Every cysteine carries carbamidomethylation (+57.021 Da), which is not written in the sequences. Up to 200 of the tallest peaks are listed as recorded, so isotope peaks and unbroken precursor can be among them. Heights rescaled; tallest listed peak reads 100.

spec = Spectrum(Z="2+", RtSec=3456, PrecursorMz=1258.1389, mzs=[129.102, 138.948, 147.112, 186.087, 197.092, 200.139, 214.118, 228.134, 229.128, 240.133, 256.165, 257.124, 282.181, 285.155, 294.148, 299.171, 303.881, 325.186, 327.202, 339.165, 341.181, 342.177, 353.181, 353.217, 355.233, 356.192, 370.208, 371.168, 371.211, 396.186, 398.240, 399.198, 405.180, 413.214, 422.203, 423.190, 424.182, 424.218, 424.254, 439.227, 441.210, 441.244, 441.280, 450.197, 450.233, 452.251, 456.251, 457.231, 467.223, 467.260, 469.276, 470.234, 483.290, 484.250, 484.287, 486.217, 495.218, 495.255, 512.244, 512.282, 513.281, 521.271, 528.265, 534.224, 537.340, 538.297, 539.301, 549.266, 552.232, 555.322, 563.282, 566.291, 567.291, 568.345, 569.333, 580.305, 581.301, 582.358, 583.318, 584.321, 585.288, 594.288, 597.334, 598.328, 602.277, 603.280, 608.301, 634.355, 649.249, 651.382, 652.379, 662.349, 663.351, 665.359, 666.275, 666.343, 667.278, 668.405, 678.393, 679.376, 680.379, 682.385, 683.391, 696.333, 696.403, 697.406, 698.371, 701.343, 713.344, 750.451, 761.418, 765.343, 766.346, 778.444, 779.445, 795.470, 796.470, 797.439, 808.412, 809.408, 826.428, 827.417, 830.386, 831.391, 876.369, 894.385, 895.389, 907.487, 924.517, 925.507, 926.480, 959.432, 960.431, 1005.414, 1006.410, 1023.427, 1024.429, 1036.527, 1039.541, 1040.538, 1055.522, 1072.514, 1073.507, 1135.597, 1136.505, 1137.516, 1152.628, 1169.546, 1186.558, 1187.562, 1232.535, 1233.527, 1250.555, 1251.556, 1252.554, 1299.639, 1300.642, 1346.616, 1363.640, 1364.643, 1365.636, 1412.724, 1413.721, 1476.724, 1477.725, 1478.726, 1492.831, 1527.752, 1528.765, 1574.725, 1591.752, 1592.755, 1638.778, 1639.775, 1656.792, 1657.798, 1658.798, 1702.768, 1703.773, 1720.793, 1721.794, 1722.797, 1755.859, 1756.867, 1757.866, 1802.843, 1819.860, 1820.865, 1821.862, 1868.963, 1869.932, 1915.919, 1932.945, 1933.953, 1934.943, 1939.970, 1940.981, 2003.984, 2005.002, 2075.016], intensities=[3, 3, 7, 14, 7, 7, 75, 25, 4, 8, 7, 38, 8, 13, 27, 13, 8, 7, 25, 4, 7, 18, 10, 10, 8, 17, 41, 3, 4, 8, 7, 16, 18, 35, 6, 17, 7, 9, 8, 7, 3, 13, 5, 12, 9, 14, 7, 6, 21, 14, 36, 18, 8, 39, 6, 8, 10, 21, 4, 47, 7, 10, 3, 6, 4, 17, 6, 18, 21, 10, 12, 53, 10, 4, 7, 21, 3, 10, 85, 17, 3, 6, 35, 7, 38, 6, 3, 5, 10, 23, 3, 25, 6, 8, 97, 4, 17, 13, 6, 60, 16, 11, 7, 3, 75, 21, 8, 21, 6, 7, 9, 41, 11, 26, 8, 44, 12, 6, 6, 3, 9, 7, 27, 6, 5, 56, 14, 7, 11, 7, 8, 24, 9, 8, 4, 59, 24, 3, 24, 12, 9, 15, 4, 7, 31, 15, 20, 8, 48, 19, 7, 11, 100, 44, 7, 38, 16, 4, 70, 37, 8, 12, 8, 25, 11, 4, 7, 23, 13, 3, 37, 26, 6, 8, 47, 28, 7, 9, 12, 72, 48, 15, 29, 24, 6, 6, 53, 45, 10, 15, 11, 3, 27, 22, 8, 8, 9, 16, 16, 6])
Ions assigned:
- 147.112: y1
- 294.148: y2
- 423.190: y3
- 552.232: y4
- 666.275: y5
- 765.343: y6
- 894.385: y7
- 1023.427: y8
- 1136.505: y9
- 1250.555: y10
- 1363.640: y11
- 1476.724: y12
- 1591.752: y13
- 1720.793: y14
- 1819.860: y15
- 1932.945: y16
- 2003.984: y17
- 2075.016: y18
- 214.118: b2
- 327.202: b3
- 441.244: b4
- 512.282: b5
- 583.318: b6
- 696.403: b7
- 795.470: b8
- 924.517: b9
- 1039.541: b10
- 1152.628: b11
- 1492.831: b14
- 129.102: y1-18
- 405.180: y3-18
- 534.224: y4-18
- 602.277: y5-64
- 649.249: y5-17
- 701.343: y6-64
- 830.386: y7-64
- 876.369: y7-18
- 959.432: y8-64
- 1005.414: y8-18
- 1072.514: y9-64
- 1186.558: y10-64
- 1232.535: y10-18
- 1233.527: y10-17
- 1299.639: y11-64
- 1346.616: y11-17
- 1412.724: y12-64
- 1527.752: y13-64
- 1574.725: y13-17
- 1656.792: y14-64
- 1702.768: y14-18
- 1703.773: y14-17
- 1755.859: y15-64
- 1802.843: y15-17
- 1915.919: y16-17
- 1939.970: y17-64
- 197.092: b2-17
- 424.218: b4-17
- 495.255: b5-17
- 566.291: b6-17
- 678.393: b7-18
- 679.376: b7-17
- 778.444: b8-17
- 907.487: b9-17
- 1135.597: b11-17
- 484.287: a5
- 555.322: a6
- 668.405: a7
- 186.087: int. NA
- 200.139: int. NI-28
- 228.134: int. NI
- 256.165: int. AAL
- 257.124: int. NAA
- 299.171: int. INA
- 342.177: int. NIN
- 355.233: int. AALV
- 370.208: int. INAA
- 413.214: int. NINA
- 457.231: int. LVED
- 486.217: int. NLEE
- 371.211: int. INAA isotope
- 513.281: b5 isotope
- 567.291: b6-17 isotope
- 584.321: b6 isotope
- 603.280: y5-64 isotope
- 667.278: y5 isotope
- 680.379: b7-17 isotope
- 697.406: b7 isotope
- 766.346: y6 isotope
- 779.445: b8-17 isotope
- 796.470: b8 isotope
- 831.391: y7-64 isotope
- 895.389: y7 isotope
- 960.431: y8-64 isotope
- 1006.410: y8-18 isotope
- 1024.429: y8 isotope
- 1040.538: b10 isotope
- 1137.516: y9 isotope
- 1187.562: y10-64 isotope
- 1251.556: y10 isotope
- 1252.554: y10 2nd isotope
- 1300.642: y11-64 isotope
- 1364.643: y11 isotope
- 1365.636: y11 2nd isotope
- 1413.721: y12-64 isotope
- 1477.725: y12 isotope
- 1478.726: y12 2nd isotope
- 1528.765: y13-64 isotope
- 1592.755: y13 isotope
- 1657.798: y14-64 isotope
- 1658.798: y14-64 2nd isotope
- 1721.794: y14 isotope
- 1722.797: y14 2nd isotope
- 1756.867: y15-64 isotope
- 1757.866: y15-64 2nd isotope
- 1820.865: y15 isotope
- 1821.862: y15 2nd isotope
- 1933.953: y16 isotope
- 1934.943: y16 2nd isotope
- 1940.981: y17-64 isotope
- 2005.002: y17 isotope
Leading candidate: VNINAALVEDIINLEEVNEEM(+15.99)K
Reliability: confident
PTMs: oxidation on M21
Chemical formula: C107H179N27O40S
Calculated monoisotopic mass: 2514.2523 Da
Mass error: +4.3 ppm
Share of listed intensity explained: 78%
Bonds covered: 20 of 21
Protein match: Ribosome-recycling factor, mitochondrial (MRRF, Q96E11)
Precursor neutral mass: 2514.263 Da
Order not shown by the fragments: V1-N2

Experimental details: The sample was obtained from Homo sapiens. Experimental condition: material: right atrium biopsy; clinical group: mitral valve regurgitation; fraction: 11. Proteolysis was carried out with trypsin. Spectra were acquired by HCD fragmentation; the instrument was Q Exactive.